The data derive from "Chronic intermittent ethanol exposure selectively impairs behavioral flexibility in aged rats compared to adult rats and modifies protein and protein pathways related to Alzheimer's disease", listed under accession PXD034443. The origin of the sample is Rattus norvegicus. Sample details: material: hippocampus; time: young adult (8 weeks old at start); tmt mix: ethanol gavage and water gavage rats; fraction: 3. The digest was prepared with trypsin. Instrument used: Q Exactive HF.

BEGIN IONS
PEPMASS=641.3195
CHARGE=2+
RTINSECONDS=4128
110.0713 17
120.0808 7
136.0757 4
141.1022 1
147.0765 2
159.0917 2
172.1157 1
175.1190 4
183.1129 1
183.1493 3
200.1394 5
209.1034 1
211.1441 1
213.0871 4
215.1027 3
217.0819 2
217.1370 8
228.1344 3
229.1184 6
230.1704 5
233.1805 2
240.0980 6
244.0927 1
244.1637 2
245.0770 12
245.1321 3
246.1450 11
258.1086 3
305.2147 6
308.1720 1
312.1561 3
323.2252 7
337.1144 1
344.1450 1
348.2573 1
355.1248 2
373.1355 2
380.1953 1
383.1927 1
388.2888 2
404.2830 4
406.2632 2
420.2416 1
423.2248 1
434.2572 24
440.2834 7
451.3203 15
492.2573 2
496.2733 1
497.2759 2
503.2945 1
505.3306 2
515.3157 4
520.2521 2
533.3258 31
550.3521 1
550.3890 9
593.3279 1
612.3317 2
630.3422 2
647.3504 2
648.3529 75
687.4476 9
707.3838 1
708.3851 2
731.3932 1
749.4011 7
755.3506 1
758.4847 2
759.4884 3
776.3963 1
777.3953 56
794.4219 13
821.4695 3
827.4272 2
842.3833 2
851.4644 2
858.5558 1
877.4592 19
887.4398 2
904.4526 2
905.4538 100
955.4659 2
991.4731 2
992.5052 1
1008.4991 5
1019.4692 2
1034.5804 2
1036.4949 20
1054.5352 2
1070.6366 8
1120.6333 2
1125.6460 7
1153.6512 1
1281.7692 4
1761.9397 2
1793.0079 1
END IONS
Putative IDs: {"(+304.21)-EVDEQMLN": 0.98}
Modifications: a TMTpro tag on the N-terminus; Formula: C47[13C]7H89N11[15N]2O20S; Precursor mass error: +0.1 ppm; Share of listed intensity explained: 66%; Backbone bonds with an ion: 6 of 7; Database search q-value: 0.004; Neutral mass: 1280.624 Da; Order taken from the database: L7-N8
Labelled peaks: [(215.10, "internal VD"), (217.08, "internal DE-CO"), (217.14, "internal ML-CO"), (228.13, "y(2)-H2O+"), (229.12, "y(2)-NH3+"), (240.10, "internal EQ-H2O"), (245.08, "internal DE"), (245.13, "internal ML"), (246.15, "y(2)+"), (258.11, "internal EQ"), (305.21, "whole tag"), (344.15, "internal VDE"), (355.12, "internal DEQ-H2O"), (373.14, "internal DEQ"), (406.26, "a(1)+"), (434.26, "b(1)+"), (505.33, "a(2)+"), (515.32, "b(2)-H2O+"), (533.33, "b(2)+"), (630.34, "b(3)-H2O+"), (648.35, "b(3)+"), (749.40, "a(4)+"), (777.40, "b(4)+"), (877.46, "a(5)+"), (887.44, "b(5)-H2O+"), (905.45, "b(5)+"), (1008.50, "a(6)+"), (1019.47, "b(6)-NH3+"), (1036.49, "b(6)+")]